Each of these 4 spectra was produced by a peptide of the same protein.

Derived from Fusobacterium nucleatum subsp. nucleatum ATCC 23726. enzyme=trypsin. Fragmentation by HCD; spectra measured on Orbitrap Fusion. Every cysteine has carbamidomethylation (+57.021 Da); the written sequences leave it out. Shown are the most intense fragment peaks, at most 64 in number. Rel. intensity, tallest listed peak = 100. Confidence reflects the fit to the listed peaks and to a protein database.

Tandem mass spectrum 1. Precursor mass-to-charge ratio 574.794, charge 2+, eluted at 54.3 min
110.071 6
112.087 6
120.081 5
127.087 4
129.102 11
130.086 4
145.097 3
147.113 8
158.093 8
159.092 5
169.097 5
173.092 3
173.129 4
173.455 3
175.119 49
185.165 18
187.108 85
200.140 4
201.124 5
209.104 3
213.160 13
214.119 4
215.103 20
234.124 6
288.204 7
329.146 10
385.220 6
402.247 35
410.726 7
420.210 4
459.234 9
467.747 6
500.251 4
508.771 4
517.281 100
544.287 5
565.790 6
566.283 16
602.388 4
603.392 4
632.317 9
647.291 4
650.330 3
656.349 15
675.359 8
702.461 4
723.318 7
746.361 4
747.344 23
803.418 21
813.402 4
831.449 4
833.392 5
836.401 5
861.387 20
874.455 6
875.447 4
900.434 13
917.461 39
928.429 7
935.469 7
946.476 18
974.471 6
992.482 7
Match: DVNFRDNIR (confident, 99%)
Fragment assignments: 175.119 [y1], 288.204 [y2], 402.247 [y3], 410.726 [y6²⁺], 467.747 [y7²⁺], 215.103 [b2], 329.146 [b3], 632.317 [b5], 747.344 [b6], 861.387 [b7], 974.471 [b8], 158.093 [y1-NH3], 385.220 [y3-NH3], 500.251 [y4-NH3], 656.349 [y5-NH3], 803.418 [y6-NH3], 917.461 [y7-NH3], 459.234 [y7-NH3²⁺], 508.771 [y8-NH3²⁺], 187.108 [a2], 833.392 [a7], 946.476 [a8], 565.790 [precursor-H2O²⁺], 566.283 [precursor-NH3²⁺], 214.119 [internal VN], 112.087 [immonium R-NH3], 120.081 [immonium F]
Probable second peptide in the scan: IVVLSTDSGEK, 2+, precursor 574.31. Ions: 147.113 [y1], 213.160 [b2], 420.210 [y4], 723.318 [y7], 836.401 [y8], 935.469 [y9]

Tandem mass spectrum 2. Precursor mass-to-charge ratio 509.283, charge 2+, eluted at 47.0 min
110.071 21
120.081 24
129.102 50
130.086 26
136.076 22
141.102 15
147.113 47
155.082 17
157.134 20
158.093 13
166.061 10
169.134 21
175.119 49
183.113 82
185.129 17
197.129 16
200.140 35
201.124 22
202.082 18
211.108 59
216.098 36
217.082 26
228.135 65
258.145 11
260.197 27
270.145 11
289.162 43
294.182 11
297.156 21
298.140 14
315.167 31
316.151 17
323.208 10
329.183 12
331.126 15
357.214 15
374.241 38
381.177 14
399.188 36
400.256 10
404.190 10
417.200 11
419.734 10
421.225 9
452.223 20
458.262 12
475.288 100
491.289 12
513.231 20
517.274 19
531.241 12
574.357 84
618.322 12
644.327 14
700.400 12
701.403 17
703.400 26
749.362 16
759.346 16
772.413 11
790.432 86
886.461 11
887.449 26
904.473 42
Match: LNSEVTNIK (confident, 99%)
Fragment assignments: 147.113 [y1], 260.197 [y2], 374.241 [y3], 475.288 [y4], 574.357 [y5], 703.400 [y6], 790.432 [y7], 904.473 [y8], 228.135 [b2], 315.167 [b3], 644.327 [b6], 129.102 [y1-H2O], 130.086 [y1-NH3], 357.214 [y3-NH3], 458.262 [y4-NH3], 886.461 [y8-H2O], 887.449 [y8-NH3], 211.108 [b2-NH3], 297.156 [b3-H2O], 298.140 [b3-NH3], 200.140 [a2], 183.113 [internal VT-H2O], 201.124 [internal VT], 202.082 [internal NS], 216.098 [internal TN], 217.082 [internal SE], 316.151 [internal SEV], 329.183 [internal TNI], 331.126 [internal NSE], 417.200 [internal SEVT]

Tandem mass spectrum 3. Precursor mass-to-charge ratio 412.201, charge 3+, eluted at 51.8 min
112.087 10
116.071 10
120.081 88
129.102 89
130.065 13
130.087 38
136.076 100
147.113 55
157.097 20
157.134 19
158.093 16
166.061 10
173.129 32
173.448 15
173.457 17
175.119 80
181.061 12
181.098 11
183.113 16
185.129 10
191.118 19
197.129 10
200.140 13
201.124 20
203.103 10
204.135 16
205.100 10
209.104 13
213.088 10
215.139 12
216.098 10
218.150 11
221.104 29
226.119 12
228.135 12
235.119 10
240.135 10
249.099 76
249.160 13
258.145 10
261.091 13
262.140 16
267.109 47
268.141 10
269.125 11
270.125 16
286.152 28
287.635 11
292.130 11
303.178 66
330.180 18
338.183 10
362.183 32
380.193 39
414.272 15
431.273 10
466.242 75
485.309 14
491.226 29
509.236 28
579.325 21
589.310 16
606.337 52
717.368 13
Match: EHLEM[Oxidation]LYQR (confident, 99%)
Fragment assignments: 175.119 [y1], 303.178 [y2], 466.242 [y3], 579.325 [y4], 267.109 [b2], 380.193 [b3], 509.236 [b4], 158.093 [y1-NH3], 286.152 [y2-NH3], 249.099 [b2-H2O], 362.183 [b3-H2O], 491.226 [b4-H2O], 292.130 [internal YQ], 112.087 [immonium R-NH3], 136.076 [immonium Y]

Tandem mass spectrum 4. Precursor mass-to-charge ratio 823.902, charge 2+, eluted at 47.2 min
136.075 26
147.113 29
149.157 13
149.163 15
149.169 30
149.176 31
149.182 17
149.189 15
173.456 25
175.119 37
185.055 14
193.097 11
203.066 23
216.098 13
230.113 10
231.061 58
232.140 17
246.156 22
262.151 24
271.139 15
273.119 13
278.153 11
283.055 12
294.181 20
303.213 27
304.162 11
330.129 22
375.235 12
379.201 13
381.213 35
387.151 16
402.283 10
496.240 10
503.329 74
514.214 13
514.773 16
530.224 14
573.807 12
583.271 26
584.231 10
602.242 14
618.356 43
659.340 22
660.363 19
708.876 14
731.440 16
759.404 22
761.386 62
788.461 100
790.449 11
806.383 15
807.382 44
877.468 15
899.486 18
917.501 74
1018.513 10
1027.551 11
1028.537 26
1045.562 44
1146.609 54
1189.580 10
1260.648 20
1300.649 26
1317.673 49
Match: DDVGNTQEGLDTVRK (confident, 99%)
Fragment assignments: 147.113 [y1], 303.213 [y2], 402.283 [y3], 503.329 [y4], 618.356 [y5], 731.440 [y6], 788.461 [y7], 917.501 [y8], 1045.562 [y9], 1146.609 [y10], 573.807 [y10²⁺], 1260.648 [y11], 1317.673 [y12], 659.340 [y12²⁺], 708.876 [y13²⁺], 231.061 [b2], 330.129 [b3], 387.151 [b4], 602.242 [b6], 899.486 [y8-H2O], 1027.551 [y9-H2O], 1028.537 [y9-NH3], 514.773 [y9-NH3²⁺], 1300.649 [y12-NH3], 584.231 [b6-H2O], 203.066 [a2], 216.098 [internal NT], 230.113 [internal TQ], 271.139 [internal VGN], 273.119 [internal GNT]

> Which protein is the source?
FAD dependent oxidoreductase (glpO, D5RC44).

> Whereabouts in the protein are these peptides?
EHLEMLYQR (120-128), LNSEVTNIK (190-198), DDVGNTQEGLDTVRK (297-311), DVNFRDNIR (319-327).

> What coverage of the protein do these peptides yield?
Residues covered: 42; residues in the protein: 498; coverage: 8%.